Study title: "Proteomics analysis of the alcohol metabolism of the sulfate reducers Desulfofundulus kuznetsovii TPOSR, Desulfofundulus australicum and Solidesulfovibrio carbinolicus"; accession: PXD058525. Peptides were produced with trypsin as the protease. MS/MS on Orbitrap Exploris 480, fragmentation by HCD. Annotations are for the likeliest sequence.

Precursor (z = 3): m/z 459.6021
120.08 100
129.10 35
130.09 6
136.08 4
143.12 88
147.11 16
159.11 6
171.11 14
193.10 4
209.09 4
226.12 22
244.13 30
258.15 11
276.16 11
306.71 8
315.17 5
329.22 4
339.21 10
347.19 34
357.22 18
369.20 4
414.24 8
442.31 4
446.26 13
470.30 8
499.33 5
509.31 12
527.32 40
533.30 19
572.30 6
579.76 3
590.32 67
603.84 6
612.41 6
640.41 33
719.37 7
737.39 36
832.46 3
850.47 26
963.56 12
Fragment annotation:
147.11  y1
276.16  y2
347.19  y3
446.26  y4
533.30  y5
590.32  y6
737.39  y7
369.20  y7++
850.47  y8
963.56  y9
603.84  y11++
171.11  b2
414.24  b4
527.32  b5
640.41  b6
129.10  y1-H2O
130.09  y1-NH3
572.30  y6-H2O
719.37  y7-H2O
832.46  y8-H2O
509.31  b5-H2O
143.12  a2
258.15  a3
499.33  a5
612.41  a6
244.13  internal-DK
315.17  internal-GSVA
357.22  internal-IDK
470.30  internal-IDKI
120.08  imm F
ID: GIDKILFGSVAEK
Certainty: 0.99
Other possibilities: none close
Precursor mass error: +9.7 ppm; Bond coverage: 10 of 12; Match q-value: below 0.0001; Source protein: Universal stress protein (C3Y92_08145, A0A4P6HJC6); Location: 119-131; Stretches of unproven order: G1-I2, D3-K4